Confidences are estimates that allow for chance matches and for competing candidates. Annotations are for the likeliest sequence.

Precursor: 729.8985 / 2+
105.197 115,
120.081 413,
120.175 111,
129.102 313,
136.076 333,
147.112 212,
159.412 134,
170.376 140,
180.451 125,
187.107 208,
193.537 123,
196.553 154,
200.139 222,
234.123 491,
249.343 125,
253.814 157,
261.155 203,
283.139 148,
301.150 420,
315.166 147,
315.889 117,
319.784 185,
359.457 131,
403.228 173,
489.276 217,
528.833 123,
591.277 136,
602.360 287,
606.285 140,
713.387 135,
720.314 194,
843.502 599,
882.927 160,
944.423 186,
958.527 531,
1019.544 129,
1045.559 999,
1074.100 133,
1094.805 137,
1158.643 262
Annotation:
  489.276 y4
  602.360 y5
  843.502 y7
  958.527 y8
  1045.559 y9
  1158.643 y10
  187.107 b2
  301.150 b3
  713.387 y6-NH3
  283.139 b3-H2O
  315.166 internal SNL
Top hit: VSNLSDLQLNVTR 99%
Molecular formula: C61H107N19O22
Monoisotopic mass: 1457.7838 Da
Error: -0.9 ppm
Explained intensity: 43%
Backbone bonds with an ion: 7 of 12
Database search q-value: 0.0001
Protein match: Ferroptosis suppressor protein 1 (AIFM2, A0A671Y4J6)
Location: 208-220
Observed mass: 1457.782 Da
Order not fixed by the main ion series: V1-S2, L7-Q8, N10-R13

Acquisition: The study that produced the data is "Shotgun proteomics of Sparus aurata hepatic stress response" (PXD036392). Organism of origin: Sparus aurata. Recorded for this sample: material: liver; trial: overcrowding; time: 54 days. The digesting enzyme was trypsin. Mass spectrometer used: Q Exactive.